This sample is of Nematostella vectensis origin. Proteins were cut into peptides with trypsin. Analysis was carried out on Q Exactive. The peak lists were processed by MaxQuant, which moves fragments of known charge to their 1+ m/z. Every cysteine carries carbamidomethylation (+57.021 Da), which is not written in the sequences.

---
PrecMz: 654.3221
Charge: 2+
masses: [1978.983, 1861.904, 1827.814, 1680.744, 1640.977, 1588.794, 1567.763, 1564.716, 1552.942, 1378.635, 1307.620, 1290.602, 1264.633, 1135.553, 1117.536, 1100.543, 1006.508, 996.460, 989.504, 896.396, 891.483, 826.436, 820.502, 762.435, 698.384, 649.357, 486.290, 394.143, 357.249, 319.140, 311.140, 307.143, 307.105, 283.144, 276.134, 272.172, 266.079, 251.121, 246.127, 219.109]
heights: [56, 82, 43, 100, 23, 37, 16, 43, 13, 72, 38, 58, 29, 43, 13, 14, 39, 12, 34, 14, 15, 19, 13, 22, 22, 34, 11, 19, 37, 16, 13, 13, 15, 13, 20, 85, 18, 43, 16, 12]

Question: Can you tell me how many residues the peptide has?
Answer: 11 residues long.

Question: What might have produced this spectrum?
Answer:
1. ATEDELYEPLK, probability 99%

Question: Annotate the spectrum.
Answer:
357.249 y3
486.290 y4
649.357 y5
762.435 y6
891.483 y7
1006.508 y8
1117.536 y9-18
1135.553 y9